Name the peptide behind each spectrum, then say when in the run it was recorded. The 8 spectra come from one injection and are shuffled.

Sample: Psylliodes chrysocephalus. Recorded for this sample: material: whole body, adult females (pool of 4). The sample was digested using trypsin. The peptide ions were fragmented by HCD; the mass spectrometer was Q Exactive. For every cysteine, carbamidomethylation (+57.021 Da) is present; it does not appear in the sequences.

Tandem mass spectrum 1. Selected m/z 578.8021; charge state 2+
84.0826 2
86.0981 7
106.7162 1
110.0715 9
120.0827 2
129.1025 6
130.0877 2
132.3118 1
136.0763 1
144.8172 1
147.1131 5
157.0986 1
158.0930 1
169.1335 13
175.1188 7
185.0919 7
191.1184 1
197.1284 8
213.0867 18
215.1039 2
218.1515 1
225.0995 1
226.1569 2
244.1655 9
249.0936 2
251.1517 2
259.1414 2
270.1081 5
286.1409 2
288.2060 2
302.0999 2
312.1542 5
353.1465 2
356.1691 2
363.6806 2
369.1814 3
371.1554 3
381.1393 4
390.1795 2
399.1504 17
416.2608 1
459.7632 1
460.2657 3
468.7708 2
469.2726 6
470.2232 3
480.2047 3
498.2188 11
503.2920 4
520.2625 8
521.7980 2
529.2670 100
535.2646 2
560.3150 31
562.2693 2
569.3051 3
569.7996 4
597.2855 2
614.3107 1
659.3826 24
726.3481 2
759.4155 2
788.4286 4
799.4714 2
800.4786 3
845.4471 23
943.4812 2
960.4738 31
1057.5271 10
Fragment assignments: 175.1188 -> y1 +R, 288.2060 -> y2 +L, 416.2608 -> y3 +Q, 503.2920 -> y4 +S, 560.3150 -> y5 +G, 659.3826 -> y6 +V, 788.4286 -> y7 +E, 845.4471 -> y8 +G, 960.4738 -> y9 +D, 1057.5271 -> y10 +P, 529.2670 -> y10++, 197.1284 -> b2 +VP, 312.1542 -> b3 +D, 498.2188 -> b5 +GE, 597.2855 -> b6 +V, 158.0930 -> y1-NH3, 520.2625 -> y10-H2O++, 480.2047 -> b5-H2O, 169.1335 -> a2, 470.2232 -> a5, 569.7996 -> precursor-H2O++, 129.1025 -> internal VG-CO, 157.0986 -> internal VG, 185.0919 -> internal PD-CO, 213.0867 -> internal PD, 270.1081 -> internal PDG, 286.1409 -> internal GEV, 302.0999 -> internal DGE, 399.1504 -> internal PDGE, 86.0981 -> imm L/I
Top candidate: VPDGEVGSQLR
Estimated probability: 99%
RT (min): 21.9

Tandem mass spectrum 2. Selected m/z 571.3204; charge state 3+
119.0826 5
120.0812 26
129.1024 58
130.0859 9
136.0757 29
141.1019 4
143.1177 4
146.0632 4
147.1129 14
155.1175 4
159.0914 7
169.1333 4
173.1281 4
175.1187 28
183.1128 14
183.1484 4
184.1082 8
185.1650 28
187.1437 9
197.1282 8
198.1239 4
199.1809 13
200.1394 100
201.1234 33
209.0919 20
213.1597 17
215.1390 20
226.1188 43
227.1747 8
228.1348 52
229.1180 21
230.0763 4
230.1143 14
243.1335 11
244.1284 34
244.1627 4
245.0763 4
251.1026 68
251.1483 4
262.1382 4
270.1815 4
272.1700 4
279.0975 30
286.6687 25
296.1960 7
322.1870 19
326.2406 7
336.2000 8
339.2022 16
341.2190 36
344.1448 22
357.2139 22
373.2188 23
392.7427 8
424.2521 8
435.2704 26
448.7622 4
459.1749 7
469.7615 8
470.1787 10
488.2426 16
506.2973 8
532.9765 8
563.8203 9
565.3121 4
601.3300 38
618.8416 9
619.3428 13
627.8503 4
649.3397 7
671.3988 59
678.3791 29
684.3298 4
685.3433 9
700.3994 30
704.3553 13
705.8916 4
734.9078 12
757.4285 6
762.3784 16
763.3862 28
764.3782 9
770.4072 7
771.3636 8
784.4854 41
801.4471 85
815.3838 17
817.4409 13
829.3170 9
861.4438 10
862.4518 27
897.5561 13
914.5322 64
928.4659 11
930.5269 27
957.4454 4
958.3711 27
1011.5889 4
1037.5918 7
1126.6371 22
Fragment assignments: 175.1187 -> y1 +R, 322.1870 -> y2 +F, 435.2704 -> y3 +I, 286.6687 -> y4++ +H, 671.3988 -> y5 +V, 336.2000 -> y5++, 784.4854 -> y6 +L, 392.7427 -> y6++, 897.5561 -> y7 +I, 1126.6371 -> y9 +DN, 563.8203 -> y9++, 627.8503 -> y10++ +Q, 678.3791 -> y11++ +T, 734.9078 -> y12++ +I, 532.9765 -> y13+++ +K, 244.1284 -> b2 +DK, 357.2139 -> b3 +I, 815.3838 -> b7, 928.4659 -> b8 +I, 618.8416 -> y10-H2O++, 619.3428 -> y10-NH3++, 226.1188 -> b2-H2O, 339.2022 -> b3-H2O, 684.3298 -> b6-NH3, 565.3121 -> precursor-H2O+++, 326.2406 -> internal ILV, 120.0812 -> imm F
Top candidate: DKITQDNILVHIFR
Estimated probability: 99%
Likely co-fragmented peptide: NLLTVLDTPR, 2+, precursor 571.33. Ions: 228.1348 -> b2, 272.1700 -> y2, 341.2190 -> b3, 373.2188 -> y3, 488.2426 -> y4, 601.3300 -> y5, 700.3994 -> y6, 801.4471 -> y7, 914.5322 -> y8
RT (min): 53.2

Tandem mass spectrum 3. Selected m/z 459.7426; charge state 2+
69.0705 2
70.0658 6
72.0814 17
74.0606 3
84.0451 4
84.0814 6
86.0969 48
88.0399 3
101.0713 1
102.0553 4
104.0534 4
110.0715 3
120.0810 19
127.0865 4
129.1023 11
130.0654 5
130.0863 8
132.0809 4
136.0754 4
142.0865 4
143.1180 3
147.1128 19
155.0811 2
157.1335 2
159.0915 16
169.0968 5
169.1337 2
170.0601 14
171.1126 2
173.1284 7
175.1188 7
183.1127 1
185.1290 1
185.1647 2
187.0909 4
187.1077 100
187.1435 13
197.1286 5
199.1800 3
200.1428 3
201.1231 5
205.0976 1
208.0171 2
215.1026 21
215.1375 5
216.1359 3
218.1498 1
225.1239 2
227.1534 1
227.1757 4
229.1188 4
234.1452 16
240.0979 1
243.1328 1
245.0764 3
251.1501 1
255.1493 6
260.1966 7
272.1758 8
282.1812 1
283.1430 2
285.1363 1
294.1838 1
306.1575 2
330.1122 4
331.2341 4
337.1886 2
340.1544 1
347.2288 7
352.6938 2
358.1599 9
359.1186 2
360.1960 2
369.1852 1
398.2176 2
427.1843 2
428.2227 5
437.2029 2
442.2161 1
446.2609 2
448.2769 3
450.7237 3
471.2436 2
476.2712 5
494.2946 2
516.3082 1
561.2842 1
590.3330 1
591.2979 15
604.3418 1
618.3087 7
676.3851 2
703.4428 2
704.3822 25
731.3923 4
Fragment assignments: 147.1128 -> y1 +K, 234.1452 -> y2 +S, 347.2288 -> y3 +L, 476.2712 -> y4 +E, 591.2979 -> y5 +D, 704.3822 -> y6 +I, 352.6938 -> y6++, 215.1026 -> b2 +DV, 129.1023 -> y1-H2O, 130.0863 -> y1-NH3, 216.1359 -> y2-H2O, 88.0399 -> a1, 187.1077 -> a2, 173.1284 -> internal LS-CO, 183.1127 -> internal LS-H2O, 201.1231 -> internal LS, 215.1375 -> internal EL-CO, 225.1239 -> internal EL-H2O, 229.1188 -> internal ID, 243.1328 -> internal EL, 245.0764 -> internal DE, 358.1599 -> internal IDE, 471.2436 -> internal IDEL, 72.0814 -> imm V, 84.0451 -> imm E-H2O, 84.0814 -> imm K-NH3, 86.0969 -> imm L/I, 102.0553 -> imm E
Top candidate: DVIDELSK
Estimated probability: 99%
RT (min): 37.4

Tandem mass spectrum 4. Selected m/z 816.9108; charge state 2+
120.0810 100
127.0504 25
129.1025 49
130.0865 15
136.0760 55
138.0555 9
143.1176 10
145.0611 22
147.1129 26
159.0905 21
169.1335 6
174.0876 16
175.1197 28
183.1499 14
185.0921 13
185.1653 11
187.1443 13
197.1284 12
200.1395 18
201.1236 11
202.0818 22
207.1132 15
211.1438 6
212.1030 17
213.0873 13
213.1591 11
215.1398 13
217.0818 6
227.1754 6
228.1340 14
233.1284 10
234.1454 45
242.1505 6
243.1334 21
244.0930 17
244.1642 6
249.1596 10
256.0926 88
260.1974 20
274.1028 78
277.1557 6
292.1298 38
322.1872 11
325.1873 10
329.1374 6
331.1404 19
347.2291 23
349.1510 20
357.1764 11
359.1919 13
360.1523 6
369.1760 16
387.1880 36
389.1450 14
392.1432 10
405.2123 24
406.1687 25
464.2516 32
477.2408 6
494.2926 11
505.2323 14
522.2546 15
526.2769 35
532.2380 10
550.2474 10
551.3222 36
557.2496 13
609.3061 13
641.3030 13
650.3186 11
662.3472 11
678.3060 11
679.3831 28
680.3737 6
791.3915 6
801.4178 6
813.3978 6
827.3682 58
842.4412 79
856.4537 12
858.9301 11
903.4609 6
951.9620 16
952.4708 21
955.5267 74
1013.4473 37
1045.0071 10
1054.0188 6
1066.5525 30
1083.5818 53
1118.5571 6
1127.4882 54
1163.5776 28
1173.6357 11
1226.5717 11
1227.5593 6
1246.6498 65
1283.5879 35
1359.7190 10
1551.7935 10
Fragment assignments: 147.1129 -> y1 +K, 234.1454 -> y2 +S, 347.2291 -> y3 +I, 494.2926 -> y4 +F, 551.3222 -> y5 +G, 679.3831 -> y6 +Q, 842.4412 -> y7 +Y, 955.5267 -> y8 +I, 1083.5818 -> y9 +Q, 1246.6498 -> y10 +Y, 1359.7190 -> y11 +L, 680.3737 -> y11++, 145.0611 -> b2 +GS, 274.1028 -> b3 +E, 387.1880 -> b4 +L, 550.2474 -> b5 +Y, 678.3060 -> b6 +Q, 791.3915 -> b7 +I, 129.1025 -> y1-H2O, 130.0865 -> y1-NH3, 662.3472 -> y6-NH3, 1066.5525 -> y9-NH3, 127.0504 -> b2-H2O, 256.0926 -> b3-H2O, 369.1760 -> b4-H2O, 532.2380 -> b5-H2O, 359.1919 -> a4, 522.2546 -> a5, 650.3186 -> a6, 201.1236 -> internal IS, 215.1398 -> internal EL-CO, 217.0818 -> internal SE, 242.1505 -> internal QI, 243.1334 -> internal EL, 249.1596 -> internal LY-CO, 277.1557 -> internal LY, 292.1298 -> internal YQ, 349.1510 -> internal YQG, 405.2123 -> internal LYQ, 120.0810 -> imm F, 136.0760 -> imm Y
Top candidate: GSELYQIYQGFISK
Estimated probability: 90%
RT (min): 67.5

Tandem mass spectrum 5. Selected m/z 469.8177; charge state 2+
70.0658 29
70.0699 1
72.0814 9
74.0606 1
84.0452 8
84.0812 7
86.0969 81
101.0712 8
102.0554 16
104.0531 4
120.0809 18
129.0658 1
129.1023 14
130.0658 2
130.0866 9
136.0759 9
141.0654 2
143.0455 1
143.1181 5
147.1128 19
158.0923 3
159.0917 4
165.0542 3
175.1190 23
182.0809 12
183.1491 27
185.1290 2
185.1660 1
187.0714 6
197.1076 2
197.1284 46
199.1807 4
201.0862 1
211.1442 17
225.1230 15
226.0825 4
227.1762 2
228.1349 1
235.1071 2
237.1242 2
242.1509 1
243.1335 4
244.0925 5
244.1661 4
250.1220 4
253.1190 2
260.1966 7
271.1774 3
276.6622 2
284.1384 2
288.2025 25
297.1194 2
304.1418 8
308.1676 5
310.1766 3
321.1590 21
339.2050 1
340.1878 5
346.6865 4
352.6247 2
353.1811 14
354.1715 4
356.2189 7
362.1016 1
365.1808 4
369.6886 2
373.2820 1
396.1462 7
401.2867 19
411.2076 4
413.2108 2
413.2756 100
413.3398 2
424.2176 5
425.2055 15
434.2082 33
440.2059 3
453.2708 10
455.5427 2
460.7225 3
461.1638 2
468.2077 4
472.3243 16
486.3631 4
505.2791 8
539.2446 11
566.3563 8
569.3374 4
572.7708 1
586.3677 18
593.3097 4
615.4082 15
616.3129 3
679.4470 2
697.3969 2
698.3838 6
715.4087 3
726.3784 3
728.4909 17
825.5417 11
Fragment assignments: 147.1128 -> y1 +K, 260.1966 -> y2 +L, 373.2820 -> y3 +I, 486.3631 -> y4 +L, 615.4082 -> y5 +E, 728.4909 -> y6 +I, 825.5417 -> y7 +P, 413.2756 -> y7++, 211.1442 -> b2 +LP, 453.2708 -> b4 +IE, 566.3563 -> b5 +L, 129.1023 -> y1-H2O, 130.0866 -> y1-NH3, 183.1491 -> a2, 340.1878 -> internal PIE, 356.2189 -> internal IEL, 70.0658 -> imm P, 84.0452 -> imm E-H2O, 84.0812 -> imm K-NH3, 86.0969 -> imm L/I, 102.0554 -> imm E
Top candidate: LPIELILK
Estimated probability: 99%
RT (min): 60.6

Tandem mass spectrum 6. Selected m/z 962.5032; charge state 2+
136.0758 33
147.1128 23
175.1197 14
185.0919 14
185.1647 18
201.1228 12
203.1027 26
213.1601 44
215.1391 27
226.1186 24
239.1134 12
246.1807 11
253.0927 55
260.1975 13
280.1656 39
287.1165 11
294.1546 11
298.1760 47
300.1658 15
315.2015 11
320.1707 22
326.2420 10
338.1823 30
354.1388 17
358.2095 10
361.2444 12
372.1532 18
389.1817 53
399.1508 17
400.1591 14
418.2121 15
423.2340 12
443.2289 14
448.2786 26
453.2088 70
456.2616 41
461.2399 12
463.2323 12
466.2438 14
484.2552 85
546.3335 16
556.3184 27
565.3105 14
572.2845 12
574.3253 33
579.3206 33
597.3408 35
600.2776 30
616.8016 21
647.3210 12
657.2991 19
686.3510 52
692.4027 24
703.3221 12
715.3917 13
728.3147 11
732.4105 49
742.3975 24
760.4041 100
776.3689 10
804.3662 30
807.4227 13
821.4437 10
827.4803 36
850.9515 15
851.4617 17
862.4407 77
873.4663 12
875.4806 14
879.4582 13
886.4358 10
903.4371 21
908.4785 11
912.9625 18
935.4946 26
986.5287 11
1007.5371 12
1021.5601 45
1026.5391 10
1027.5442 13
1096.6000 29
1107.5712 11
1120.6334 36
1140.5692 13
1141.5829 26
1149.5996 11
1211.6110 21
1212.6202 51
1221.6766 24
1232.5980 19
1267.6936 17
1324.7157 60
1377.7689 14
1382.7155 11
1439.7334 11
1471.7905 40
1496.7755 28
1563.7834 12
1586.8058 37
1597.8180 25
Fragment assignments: 147.1128 -> y1 +K, 260.1975 -> y2 +I, 361.2444 -> y3 +T, 448.2786 -> y4 +S, 579.3206 -> y5 +M, 692.4027 -> y6 +I, 807.4227 -> y7 +D, 1021.5601 -> y9 +TL, 1120.6334 -> y10 +V, 1267.6936 -> y11 +F, 1324.7157 -> y12 +G, 1471.7905 -> y13 +F, 1586.8058 -> y14 +D, 862.4407 -> y15++ +H, 912.9625 -> y16++ +T, 201.1228 -> b2 +VT, 338.1823 -> b3 +H, 453.2088 -> b4 +D, 600.2776 -> b5 +F, 657.2991 -> b6 +G, 804.3662 -> b7 +F, 903.4371 -> b8 +V, 1232.5980 -> b11 +TLD, 616.8016 -> b11++, 320.1707 -> b3-H2O, 572.2845 -> a5, 776.3689 -> a7, 354.1388 -> internal THD, 400.1591 -> internal HDF
Top candidate: VTHDFGFVTLDIMSTIK
Estimated probability: 90%
Likely co-fragmented peptide: VLITGGGIANFTNVAATFR, 2+, precursor 961.53. Ions: 175.1197 -> y1, 213.1601 -> b2, 326.2420 -> b3, 423.2340 -> y3, 565.3105 -> y5, 1026.5391 -> y9, 1211.6110 -> y11
RT (min): 73.3

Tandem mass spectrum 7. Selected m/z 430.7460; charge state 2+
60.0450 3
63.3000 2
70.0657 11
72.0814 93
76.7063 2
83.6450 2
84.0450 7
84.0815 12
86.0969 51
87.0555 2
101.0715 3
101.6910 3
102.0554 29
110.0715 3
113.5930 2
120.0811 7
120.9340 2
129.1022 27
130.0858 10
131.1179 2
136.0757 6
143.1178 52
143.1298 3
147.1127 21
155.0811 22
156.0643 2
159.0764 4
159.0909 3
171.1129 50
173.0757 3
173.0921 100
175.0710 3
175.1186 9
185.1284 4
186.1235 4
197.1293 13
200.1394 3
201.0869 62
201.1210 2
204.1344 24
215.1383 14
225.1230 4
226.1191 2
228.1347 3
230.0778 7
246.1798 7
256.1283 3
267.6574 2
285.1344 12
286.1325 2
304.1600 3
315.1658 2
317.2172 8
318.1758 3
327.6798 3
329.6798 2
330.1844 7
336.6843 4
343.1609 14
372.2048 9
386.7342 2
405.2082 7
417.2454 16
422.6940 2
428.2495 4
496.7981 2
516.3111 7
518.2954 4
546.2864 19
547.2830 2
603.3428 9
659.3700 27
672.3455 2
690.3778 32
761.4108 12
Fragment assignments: 175.1186 -> y1 +R, 304.1600 -> y2 +E, 417.2454 -> y3 +L, 516.3111 -> y4 +V, 603.3428 -> y5 +S, 690.3778 -> y6 +S, 761.4108 -> y7 +A, 171.1129 -> b2 +VA, 336.6843 -> y6-H2O++, 372.2048 -> y7-H2O++, 143.1178 -> a2, 60.0450 -> imm S, 72.0814 -> imm V, 84.0450 -> imm E-H2O, 86.0969 -> imm L/I, 102.0554 -> imm E
Top candidate: VASSVLER
Estimated probability: 99%
RT (min): 18.2

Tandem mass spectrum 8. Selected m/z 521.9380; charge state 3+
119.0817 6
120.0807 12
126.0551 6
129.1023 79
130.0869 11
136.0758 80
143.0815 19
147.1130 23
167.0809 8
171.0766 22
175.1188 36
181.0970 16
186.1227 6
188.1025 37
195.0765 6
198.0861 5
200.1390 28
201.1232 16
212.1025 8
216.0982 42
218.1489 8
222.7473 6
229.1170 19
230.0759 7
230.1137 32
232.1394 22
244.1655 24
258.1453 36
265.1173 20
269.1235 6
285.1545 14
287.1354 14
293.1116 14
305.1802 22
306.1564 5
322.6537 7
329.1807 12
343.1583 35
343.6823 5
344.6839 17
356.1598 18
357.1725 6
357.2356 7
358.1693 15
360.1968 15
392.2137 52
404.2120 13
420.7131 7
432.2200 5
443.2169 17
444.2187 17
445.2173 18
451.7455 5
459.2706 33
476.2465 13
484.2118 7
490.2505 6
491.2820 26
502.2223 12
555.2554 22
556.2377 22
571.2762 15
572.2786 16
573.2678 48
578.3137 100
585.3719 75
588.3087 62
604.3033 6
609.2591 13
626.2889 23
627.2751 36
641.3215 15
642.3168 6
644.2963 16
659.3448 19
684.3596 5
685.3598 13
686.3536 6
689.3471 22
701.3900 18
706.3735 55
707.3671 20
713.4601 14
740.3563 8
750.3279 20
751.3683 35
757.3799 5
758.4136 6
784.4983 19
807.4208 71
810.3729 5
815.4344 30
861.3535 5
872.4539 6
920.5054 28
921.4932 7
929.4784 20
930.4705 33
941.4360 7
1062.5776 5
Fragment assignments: 147.1130 -> y1 +K, 218.1489 -> y2 +A, 305.1802 -> y3 +S, 392.2137 -> y4 +S, 491.2820 -> y5 +V, 578.3137 -> y6 +S, 706.3735 -> y7 +Q, 807.4208 -> y8 +T, 404.2120 -> y8++, 920.5054 -> y9 +L, 1062.5776 -> y11 +AA, 216.0982 -> b2 +NT, 502.2223 -> b5 +GTQ, 573.2678 -> b6 +A, 644.2963 -> b7 +A, 757.3799 -> b8 +L, 129.1023 -> y1-H2O, 130.0869 -> y1-NH3, 200.1390 -> y2-H2O, 201.1232 -> y2-NH3, 689.3471 -> y7-NH3, 344.6839 -> y7-H2O++, 451.7455 -> y9-H2O++, 198.0861 -> b2-H2O, 356.1598 -> b4-H2O, 484.2118 -> b5-H2O, 555.2554 -> b6-H2O, 556.2377 -> b6-NH3, 626.2889 -> b7-H2O, 627.2751 -> b7-NH3, 740.3563 -> b8-NH3, 188.1025 -> a2, 269.1235 -> internal GTQ-H2O, 287.1354 -> internal GTQ, 358.1693 -> internal GTQA
Top candidate: NTGTQAALTQSVSSAK
Estimated probability: 99%
Likely co-fragmented peptide: LDNLEVQGR, 2+, precursor 522.28. Ions: 175.1188 -> y1, 229.1170 -> b2, 232.1394 -> y2, 343.1583 -> b3, 360.1968 -> y3, 459.2706 -> y4, 588.3087 -> y5, 684.3596 -> b6, 701.3900 -> y6, 815.4344 -> y7
RT (min): 21.4